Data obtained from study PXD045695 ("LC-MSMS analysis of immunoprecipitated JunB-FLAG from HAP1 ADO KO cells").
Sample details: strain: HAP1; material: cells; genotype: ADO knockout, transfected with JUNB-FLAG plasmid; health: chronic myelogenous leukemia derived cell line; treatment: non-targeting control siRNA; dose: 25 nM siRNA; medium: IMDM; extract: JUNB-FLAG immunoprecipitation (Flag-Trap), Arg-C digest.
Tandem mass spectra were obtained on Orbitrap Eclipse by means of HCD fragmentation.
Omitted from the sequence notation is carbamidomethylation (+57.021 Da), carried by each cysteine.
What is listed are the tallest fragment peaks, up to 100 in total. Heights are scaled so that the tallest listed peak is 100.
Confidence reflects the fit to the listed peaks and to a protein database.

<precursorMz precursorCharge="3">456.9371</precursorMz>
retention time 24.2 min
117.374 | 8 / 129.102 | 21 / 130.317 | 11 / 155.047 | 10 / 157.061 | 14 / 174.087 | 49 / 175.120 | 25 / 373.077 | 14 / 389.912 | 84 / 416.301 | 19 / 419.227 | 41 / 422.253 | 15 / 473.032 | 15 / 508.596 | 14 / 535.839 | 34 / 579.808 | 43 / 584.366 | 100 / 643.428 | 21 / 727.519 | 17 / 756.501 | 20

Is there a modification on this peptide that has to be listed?
No, there is none to report.

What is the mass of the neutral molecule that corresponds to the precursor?
Take the m/z, subtract 1.00728, multiply what remains by 3, and you get 1367.789 Da.

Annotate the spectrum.
175.120 -> y1, 416.301 -> y3, 643.428 -> y5, 535.839 -> y9++, 584.366 -> y10++, 389.912 -> y10+++, 174.087 -> a2

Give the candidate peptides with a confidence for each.
NSPGEKINLLKR - 99%